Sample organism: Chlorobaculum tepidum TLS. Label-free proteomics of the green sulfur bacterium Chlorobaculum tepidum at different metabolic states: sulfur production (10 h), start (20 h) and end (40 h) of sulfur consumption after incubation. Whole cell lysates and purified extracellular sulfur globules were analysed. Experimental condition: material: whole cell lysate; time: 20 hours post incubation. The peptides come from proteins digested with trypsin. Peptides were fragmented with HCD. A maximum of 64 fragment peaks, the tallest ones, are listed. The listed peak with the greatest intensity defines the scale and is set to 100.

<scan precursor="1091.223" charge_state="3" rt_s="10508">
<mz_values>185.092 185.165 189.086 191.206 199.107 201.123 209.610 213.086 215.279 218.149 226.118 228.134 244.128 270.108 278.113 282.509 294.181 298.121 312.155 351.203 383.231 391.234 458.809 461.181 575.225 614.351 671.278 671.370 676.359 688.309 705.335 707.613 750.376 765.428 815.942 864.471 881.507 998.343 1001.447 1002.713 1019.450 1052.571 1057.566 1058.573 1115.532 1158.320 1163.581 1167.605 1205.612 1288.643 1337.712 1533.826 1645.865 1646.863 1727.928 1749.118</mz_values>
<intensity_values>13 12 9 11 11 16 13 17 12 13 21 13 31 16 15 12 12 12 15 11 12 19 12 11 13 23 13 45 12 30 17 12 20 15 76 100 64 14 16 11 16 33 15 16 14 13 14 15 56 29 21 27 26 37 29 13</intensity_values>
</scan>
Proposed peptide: QWYNIQADLPSPMPPPVGLDGNPIGPDALAK - probable
Calculated mass: 3270.6383 Da | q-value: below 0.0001 | Precursor neutral mass: 3270.647 Da | Order not shown by the fragments: Q1-I5, Q6-D8, L9-M13, P16-V17, G18-L19, G21-N22, P23-I24, P26-L29, A30-K31
Labelled peaks: internal PS at 185.092; y2-17 at 201.123; internal PD at 213.086; y2 at 218.149; internal NI at 228.134; internal GPD at 270.108; internal YN at 278.113; internal PPV at 294.181; b2-17 at 298.121; internal PPVG at 351.203; internal PPPV at 391.234; b3-17 at 461.181; b4-17 at 575.225; y6 at 614.351; y7 at 671.370; b5-17 at 688.309; b5 at 705.335; y17^2 at 815.942; y18^2 at 864.471; y9 at 881.507; b8-18 at 1001.447; b8 at 1019.450; y11 at 1052.571; y12 at 1167.605; y14 at 1337.712; y16 at 1533.826; y18 at 1727.928